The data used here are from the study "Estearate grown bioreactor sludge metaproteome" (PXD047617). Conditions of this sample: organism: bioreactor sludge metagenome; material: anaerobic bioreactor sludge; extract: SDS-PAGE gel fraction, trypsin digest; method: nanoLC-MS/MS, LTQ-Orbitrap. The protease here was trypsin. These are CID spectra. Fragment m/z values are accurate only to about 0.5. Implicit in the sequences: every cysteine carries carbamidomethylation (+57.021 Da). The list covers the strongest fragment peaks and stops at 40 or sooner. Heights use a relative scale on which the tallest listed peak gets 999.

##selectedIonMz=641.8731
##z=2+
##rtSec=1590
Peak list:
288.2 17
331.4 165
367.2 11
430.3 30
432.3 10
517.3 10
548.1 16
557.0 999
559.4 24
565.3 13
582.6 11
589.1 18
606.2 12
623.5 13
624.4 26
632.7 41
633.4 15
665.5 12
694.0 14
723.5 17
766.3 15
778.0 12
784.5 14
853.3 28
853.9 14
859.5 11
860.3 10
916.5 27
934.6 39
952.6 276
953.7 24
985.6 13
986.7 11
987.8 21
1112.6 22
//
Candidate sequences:
  GIPVGQITSVPSK: 0.99
PTMs: none | Chemical formula: C57H99N15O18 | Theoretical neutral mass: 1281.7293 Da | Error: +1.9 ppm
Marked peaks:
- y3, 331.4
- y4, 430.3
- y9, 916.5
- y11, 1112.6
- y11(2+), 557.0
- b9, 853.3
- b10, 952.6
- b10-18, 934.6
- prec-18(2+), 632.7
- b10 M+1, 953.7